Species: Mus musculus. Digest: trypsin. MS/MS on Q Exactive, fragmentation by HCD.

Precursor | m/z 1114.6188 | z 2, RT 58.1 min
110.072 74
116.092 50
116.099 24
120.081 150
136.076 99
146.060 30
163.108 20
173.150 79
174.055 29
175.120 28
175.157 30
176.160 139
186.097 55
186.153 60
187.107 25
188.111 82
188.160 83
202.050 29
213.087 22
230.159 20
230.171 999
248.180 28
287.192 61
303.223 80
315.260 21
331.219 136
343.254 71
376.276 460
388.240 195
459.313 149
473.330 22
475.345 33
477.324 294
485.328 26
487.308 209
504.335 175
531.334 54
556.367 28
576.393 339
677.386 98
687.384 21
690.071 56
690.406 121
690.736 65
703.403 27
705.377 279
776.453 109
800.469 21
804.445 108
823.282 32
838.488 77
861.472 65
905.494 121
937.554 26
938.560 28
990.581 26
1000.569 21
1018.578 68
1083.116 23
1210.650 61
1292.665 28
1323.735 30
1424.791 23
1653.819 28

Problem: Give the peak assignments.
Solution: 376.28 y1 +K[TMT6plex] | 477.32 y2 +T | 576.39 y3 +V | 838.49 y5 +FD | 937.55 y6 +V | 1210.65 y9 +GSE | 1323.74 y10 +L | 1424.79 y11 +T | 331.22 b1 +[TMT6plex]-T | 388.24 b2 +G | 487.31 b3 +V | 705.38 b4 +W[Dioxidation] | 804.45 b5 +V | 905.49 b6 +T | 1018.58 b7 +L | 1000.57 b7-H2O | 303.22 a1 | 459.31 a3 | 677.39 a4 | 776.45 a5 | 990.58 a7 | 120.08 imm. F | 230.17 whole tag | 938.56 y6 13C

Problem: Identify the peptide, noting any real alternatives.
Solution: [TMT6plex]-TGVW[Dioxidation]VTLGSEVFDVTK[TMT6plex]
Certainty: probable, 90%

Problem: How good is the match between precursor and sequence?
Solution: The calculated m/z is 1114.6144, so the error is +4.0 ppm.

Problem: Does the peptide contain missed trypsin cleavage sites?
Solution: It has none.

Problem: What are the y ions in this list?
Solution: y1, y2, y3, y5, y6, y9, y10 and y11.